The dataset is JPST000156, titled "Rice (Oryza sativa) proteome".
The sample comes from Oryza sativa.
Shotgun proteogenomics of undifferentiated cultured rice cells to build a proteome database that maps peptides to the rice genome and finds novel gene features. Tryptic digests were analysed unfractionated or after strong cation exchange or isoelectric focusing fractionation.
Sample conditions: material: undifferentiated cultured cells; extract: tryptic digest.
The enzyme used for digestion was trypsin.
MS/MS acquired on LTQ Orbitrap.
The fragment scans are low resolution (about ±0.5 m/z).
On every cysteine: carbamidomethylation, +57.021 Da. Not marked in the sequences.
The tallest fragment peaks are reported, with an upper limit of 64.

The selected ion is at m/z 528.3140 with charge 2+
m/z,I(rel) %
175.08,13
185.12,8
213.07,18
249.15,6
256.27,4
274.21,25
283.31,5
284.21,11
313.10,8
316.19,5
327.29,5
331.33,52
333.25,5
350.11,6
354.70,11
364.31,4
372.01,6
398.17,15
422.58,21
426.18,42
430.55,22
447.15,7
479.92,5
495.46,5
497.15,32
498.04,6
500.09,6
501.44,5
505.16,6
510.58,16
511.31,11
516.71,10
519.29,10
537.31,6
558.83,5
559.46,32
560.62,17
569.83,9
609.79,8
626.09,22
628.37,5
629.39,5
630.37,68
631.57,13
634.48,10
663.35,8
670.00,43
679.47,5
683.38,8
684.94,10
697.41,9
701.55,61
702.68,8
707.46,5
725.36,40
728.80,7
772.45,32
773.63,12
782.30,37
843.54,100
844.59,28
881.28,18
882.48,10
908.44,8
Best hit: VLAAAAEVGVR
Estimated confidence: confident, 99%
Modifications: none
Calculated monoisotopic mass: 1054.6135 Da
Mass error: -0.0 ppm
Intensity explained: 69%
Organism: Oryza sativa
Precursor neutral mass: 1054.613 Da
Interpreted peaks: 843.54 (y9); 630.37 (y6); 701.55 (y7); 331.33 (y3); 426.18 (b5); 725.36 (b8); 782.30 (b9); 772.45 (y8); 497.15 (b6); 559.46 (y5); 844.59 (y9 M+1); 274.21 (y2); 422.58 (y9(2+)); 213.07 (b2); 881.28 (b10); 631.57 (y6 M+1); 175.08 (y1); 773.63 (y8 M+1); 284.21 (b3); 519.29 (parent-H2O(2+)); 882.48 (b10 M+1); 697.41 (a8); 185.12 (a2); 683.38 (y7-H2O); 313.10 (y3-H2O); 702.68 (y7 M+1); 498.04 (b6 M+1); 707.46 (b8-H2O); 327.29 (a4)